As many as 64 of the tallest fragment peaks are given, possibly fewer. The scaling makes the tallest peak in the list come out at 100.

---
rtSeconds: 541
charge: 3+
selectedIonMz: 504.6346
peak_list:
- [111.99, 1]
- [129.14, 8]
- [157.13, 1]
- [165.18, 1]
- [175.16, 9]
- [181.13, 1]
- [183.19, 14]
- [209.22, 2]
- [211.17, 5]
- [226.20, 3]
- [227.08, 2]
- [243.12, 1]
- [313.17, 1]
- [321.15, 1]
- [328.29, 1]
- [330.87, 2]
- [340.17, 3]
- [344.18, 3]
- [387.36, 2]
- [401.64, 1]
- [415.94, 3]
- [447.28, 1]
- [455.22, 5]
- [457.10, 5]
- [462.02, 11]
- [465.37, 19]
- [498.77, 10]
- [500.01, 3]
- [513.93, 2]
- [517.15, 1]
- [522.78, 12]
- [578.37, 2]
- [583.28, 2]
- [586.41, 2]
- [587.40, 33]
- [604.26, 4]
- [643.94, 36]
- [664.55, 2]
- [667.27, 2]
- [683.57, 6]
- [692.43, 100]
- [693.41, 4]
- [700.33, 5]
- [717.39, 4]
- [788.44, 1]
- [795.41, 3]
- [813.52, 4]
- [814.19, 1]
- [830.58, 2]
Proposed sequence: KPIEDVLLSSVRR
Confidence: high
Molecular formula: C66H118N20O20
Theoretical neutral mass: 1510.8831 Da
Precursor mass error: -0.8 ppm
Explained intensity: 73%
Observed mass: 1510.882 Da
Residues whose order the peaks leave open: S9-R12
Assignments: 692.43 = y12++, 643.94 = y11++, 587.40 = y10++, 465.37 = y8++, 522.78 = y9++, 462.02 = y12+++, 175.16 = y1, 700.33 = y6-NH3, 813.52 = y7-NH3, 717.39 = y6, 604.26 = y5, 226.20 = b2, 415.94 = y7++, 795.41 = b7, 578.37 = y10-H2O++, 586.41 = y5-H2O, 830.58 = y7

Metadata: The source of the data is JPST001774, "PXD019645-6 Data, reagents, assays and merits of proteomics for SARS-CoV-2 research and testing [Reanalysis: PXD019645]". The digestion used trypsin. Mass spectrometer used: Orbitrap Fusion Lumos. Fragment m/z values are accurate only to about 0.5.